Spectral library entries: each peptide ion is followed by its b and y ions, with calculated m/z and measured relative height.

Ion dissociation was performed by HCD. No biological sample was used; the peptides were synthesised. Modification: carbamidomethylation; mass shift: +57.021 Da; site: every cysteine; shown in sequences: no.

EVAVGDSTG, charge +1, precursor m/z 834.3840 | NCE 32
177.0870	11	y2
229.1183	34	b2
264.1190	7	y3
300.1554	100	b3
399.2238	9	b4
436.1674	8	y5
456.2453	4	b5
535.2358	12	y6
571.2722	4	b6
606.2729	7	y7

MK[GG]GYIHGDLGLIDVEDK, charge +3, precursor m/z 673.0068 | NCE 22
147.1128	10	y1
262.1397	24	y2
374.1856	20	b2
391.1823	4	y3
422.7104	32	b6++
431.2071	2	b3
451.2211	10	b7++
490.2508	18	y4
508.7346	27	b8++
565.2766	43	b9++
593.7873	21	b10++
605.2777	16	y5
650.3293	38	b11++
655.8329	19	y12++
706.8714	13	b12++
707.3545	25	b5
712.3750	5	y13++
718.3618	25	y6
764.3848	27	b13++
793.9067	4	y14++
813.9191	10	b14++
822.4174	100	y15++
831.4458	11	y7
844.4134	3	b6
878.4404	14	b15++
888.4673	37	y8
935.9538	11	b16++
943.4863	20	y16++
1001.5513	11	y9
1016.4619	2	b8
1116.5782	5	y10
1173.5997	22	y11
1299.6514	2	b11

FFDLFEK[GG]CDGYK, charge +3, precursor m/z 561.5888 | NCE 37
147.1128	42	y1
295.1441	23	b2
310.1761	13	y2
367.1976	56	y3
410.1711	56	b3
442.7002	7	y6++
482.2245	33	y4
507.2215	5	y7++
523.2551	6	b4
580.7557	26	y8++
637.2977	6	y9++
642.2552	100	y5
884.3931	64	y6
1013.4357	64	y7
1160.5040	50	y8
1273.5881	7	y9
1388.6151	2	y10

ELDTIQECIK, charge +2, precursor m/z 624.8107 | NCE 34
147.1128	23	y1
243.1339	17	b2
260.1969	15	y2
358.1609	3	b3
395.7100	2	y6++
420.2275	56	y3
459.2086	7	b4
549.2701	58	y4
677.3287	100	y5
790.4128	57	y6
891.4604	39	y7
1006.4874	78	y8

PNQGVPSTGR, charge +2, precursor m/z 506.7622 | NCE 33
175.1190	3	y1
212.1030	30	b2
232.1404	1	y2
259.1401	4	y5++
340.1616	16	b3
397.1830	9	b4
420.2201	4	y4
458.2358	2	y9++
496.2514	9	b5
517.2729	100	y5
616.3413	7	y6
673.3628	34	y7
801.4213	22	y8
915.4643	13	y9

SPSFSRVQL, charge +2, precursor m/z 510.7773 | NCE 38
132.1019	9	y1
185.0921	29	b2
260.1605	2	y2
272.1241	5	b3
467.2613	3	y8++
515.3300	3	y4
602.3621	29	y5
662.3256	5	b6
749.4304	36	y6
761.3940	4	b7
836.4625	100	y7
933.5153	3	y8

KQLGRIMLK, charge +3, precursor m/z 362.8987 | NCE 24
147.1128	70	y1
260.1969	10	y2
359.2256	7	y6++
414.2496	26	b7++
415.7677	48	y7++
470.7917	57	b8++
479.7970	100	y8++
717.4440	10	y6
827.4920	7	b7

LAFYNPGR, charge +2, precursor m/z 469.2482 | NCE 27
175.1190	2	y1
185.1284	46	b2
303.6534	1	y5++
329.1932	30	y3
332.1969	12	b3
377.1876	21	y6++
412.7061	2	y7++
443.2361	51	y4
606.2994	63	y5
753.3679	100	y6
824.4050	34	y7

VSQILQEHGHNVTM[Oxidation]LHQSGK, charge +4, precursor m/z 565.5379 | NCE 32
147.1128	14	y1
187.1077	40	b2
204.1343	14	y2
278.6455	7	y5++
291.1663	29	y3
315.1663	22	b3
419.2249	30	y4
428.2504	10	b4
459.2291	23	y8++
487.9054	8	y13+++
508.7633	14	y9++
530.9196	5	y14+++
556.2838	52	y5
565.2911	27	b10++
565.7848	48	y10++
573.6058	12	y15+++
611.3005	75	y16+++
622.3126	12	b11++
634.3142	13	y11++
648.9951	39	y17+++
662.8250	18	y12++
669.3679	24	y6
686.0058	55	b18+++
720.6920	31	y19+++
731.3544	39	y13++
795.8757	30	y14++
816.4033	28	y7
859.9050	36	y15++
916.4470	77	y16++
917.4509	100	y8
972.9891	36	y17++
1016.5193	10	y9
1028.5051	7	b18++
1130.5623	11	y10

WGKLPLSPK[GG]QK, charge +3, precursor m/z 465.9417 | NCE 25
147.1128	6	y1
244.1080	1	b2
275.1714	4	y2
291.6736	9	b5++
307.6847	59	y4++
348.2156	4	b6++
351.2007	22	y5++
372.2030	2	b3
391.7316	10	b7++
440.2580	3	b8++
456.2691	7	y7++
485.2871	8	b4
512.8111	4	y8++
517.3093	11	y3
561.3269	1	b9++
576.8586	2	y9++
582.3398	8	b5
605.3693	31	y10++
614.3621	100	y4
625.3562	2	b10++
695.4239	9	b6
701.3940	43	y5
782.4559	10	b7
814.4781	4	y6
911.5309	11	y7
1024.6150	2	y8

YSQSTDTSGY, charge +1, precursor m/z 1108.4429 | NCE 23
251.1026	2	b2
326.1347	5	y3
379.1612	14	b3
427.1823	8	y4
466.1932	19	b4
542.2093	10	y5
567.2409	26	b5
643.2570	43	y6
682.2679	100	b6
730.2890	64	y7
783.3156	91	b7
858.3476	46	y8
870.3476	80	b8
927.3690	49	b9
945.3796	13	y9

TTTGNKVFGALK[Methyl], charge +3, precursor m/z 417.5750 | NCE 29
161.1284	19	y1
203.1026	22	b2
274.2125	9	y2
275.1734	4	y5++
304.1503	10	b3
345.2496	4	y3
388.7551	4	y7++
402.2711	37	y4
445.7766	9	y8++
474.2873	25	y9++
524.8111	64	y10++
549.3395	100	y5
575.3350	17	y11++
648.4079	49	y6
776.5029	13	y7
947.5673	2	y9

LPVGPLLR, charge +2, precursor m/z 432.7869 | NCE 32
175.1190	8	y1
211.1441	15	b2
249.6736	3	y4++
288.2030	1	y2
310.2125	1	b3
367.2340	3	b4
376.2449	49	y7++
498.3398	14	y4
555.3613	100	y5
654.4297	59	y6
751.4825	23	y7